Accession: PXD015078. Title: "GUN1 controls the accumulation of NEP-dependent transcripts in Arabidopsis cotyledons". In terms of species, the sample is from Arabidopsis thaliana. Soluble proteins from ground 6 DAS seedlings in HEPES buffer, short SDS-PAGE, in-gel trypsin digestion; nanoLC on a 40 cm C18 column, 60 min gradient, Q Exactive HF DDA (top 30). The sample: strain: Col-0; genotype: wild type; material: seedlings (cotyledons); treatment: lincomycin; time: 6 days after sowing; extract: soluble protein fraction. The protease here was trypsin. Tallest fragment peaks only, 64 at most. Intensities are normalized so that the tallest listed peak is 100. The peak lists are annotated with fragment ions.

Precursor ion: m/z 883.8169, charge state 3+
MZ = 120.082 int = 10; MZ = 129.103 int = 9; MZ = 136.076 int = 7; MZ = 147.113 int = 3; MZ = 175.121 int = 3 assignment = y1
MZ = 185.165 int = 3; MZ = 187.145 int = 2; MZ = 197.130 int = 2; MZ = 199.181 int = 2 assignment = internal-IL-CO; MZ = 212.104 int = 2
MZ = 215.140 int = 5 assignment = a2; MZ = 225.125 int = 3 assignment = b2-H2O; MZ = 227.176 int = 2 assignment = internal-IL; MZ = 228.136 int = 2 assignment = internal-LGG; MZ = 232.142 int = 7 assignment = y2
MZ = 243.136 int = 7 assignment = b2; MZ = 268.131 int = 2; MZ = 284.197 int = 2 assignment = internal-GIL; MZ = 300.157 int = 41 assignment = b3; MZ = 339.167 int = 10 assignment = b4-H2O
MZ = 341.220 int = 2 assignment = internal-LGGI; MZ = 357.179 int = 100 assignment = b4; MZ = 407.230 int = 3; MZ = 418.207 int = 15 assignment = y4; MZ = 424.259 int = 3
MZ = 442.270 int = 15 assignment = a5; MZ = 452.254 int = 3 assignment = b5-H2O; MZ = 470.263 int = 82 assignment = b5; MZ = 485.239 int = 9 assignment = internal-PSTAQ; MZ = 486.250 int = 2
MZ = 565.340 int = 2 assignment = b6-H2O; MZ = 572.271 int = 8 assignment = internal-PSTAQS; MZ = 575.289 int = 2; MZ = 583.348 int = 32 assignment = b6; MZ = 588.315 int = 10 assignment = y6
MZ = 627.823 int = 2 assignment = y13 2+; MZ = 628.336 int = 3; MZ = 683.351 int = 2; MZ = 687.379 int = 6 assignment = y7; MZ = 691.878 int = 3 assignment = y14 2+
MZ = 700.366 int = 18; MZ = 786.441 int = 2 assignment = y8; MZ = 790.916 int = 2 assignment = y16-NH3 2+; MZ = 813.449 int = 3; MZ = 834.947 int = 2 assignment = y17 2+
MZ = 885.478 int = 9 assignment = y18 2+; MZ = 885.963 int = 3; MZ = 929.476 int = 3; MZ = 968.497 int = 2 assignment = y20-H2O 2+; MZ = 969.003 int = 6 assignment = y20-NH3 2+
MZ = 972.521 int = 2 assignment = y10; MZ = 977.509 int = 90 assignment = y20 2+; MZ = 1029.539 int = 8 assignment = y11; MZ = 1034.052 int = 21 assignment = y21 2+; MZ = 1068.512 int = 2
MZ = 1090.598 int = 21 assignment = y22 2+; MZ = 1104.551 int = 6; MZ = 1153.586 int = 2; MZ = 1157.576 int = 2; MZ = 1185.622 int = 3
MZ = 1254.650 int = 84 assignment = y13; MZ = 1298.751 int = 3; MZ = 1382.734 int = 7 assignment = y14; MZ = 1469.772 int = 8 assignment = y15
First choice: (fo)-TLGGILLPSTAQSKPQGGEVVAVGEGR
Confidence: 90%
PTMs: formylation on the N-terminus; Calculated mass: 2648.4133 Da; Mass error: +5.9 ppm; Explained intensity: 86%; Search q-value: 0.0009; Observed mass: 2648.429 Da; Order not shown by the fragments: T1-L2, P8-S9, A11-Q12, P15-Q16, G18-E19, A22-V23, G24-E25